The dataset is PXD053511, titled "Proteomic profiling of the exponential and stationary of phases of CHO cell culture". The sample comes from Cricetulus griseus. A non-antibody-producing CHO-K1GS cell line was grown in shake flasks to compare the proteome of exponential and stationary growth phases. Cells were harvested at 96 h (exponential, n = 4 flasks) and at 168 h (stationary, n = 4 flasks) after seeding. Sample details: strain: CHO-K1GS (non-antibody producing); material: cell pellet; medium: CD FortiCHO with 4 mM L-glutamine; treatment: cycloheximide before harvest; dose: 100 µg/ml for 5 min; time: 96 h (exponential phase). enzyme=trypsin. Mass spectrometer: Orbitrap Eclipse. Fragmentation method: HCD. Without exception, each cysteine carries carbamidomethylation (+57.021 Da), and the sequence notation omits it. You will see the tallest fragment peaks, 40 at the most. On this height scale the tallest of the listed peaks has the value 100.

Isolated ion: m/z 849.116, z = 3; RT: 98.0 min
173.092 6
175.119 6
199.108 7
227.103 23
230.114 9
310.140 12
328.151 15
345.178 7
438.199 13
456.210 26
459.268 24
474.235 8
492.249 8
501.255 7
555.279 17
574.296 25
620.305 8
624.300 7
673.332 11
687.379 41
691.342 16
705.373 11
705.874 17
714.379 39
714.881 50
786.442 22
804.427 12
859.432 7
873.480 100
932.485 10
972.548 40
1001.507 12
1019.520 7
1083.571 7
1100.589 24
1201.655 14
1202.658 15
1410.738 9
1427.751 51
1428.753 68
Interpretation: TATFAQALQSVPETQVSVLDNGLR 0.99
Chemical formula: C110H181N31O38
Theoretical neutral mass: 2544.3184 Da
Explained intensity: 91%
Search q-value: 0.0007
Precursor neutral mass: 2544.326 Da
Peptide ends: one end was not made by the enzyme
Assigned peaks: b2 at 173.092; y1 at 175.119; internal PE-CO at 199.108; internal PE at 227.103; internal TQ at 230.114; internal PET-H2O at 310.140; internal PET at 328.151; internal PETQ at 456.210; y4 at 459.268; b5-H2O at 474.235; b5 at 492.249; internal PETQV at 555.279; y5 at 574.296; b6 at 620.305; b7-H2O at 673.332; y6 at 687.379; b7 at 691.342; y13-H2O++ at 705.373; y13-H2O++ M+1 at 705.874; y13++ at 714.379; y13++ M+1 at 714.881; y7 at 786.442; b8 at 804.427; y8 at 873.480; b9 at 932.485; y9 at 972.548; b10-H2O at 1001.507; b10 at 1019.520; y10-NH3 at 1083.571; y11 at 1201.655; y11 M+1 at 1202.658; y13 at 1427.751; y13 M+1 at 1428.753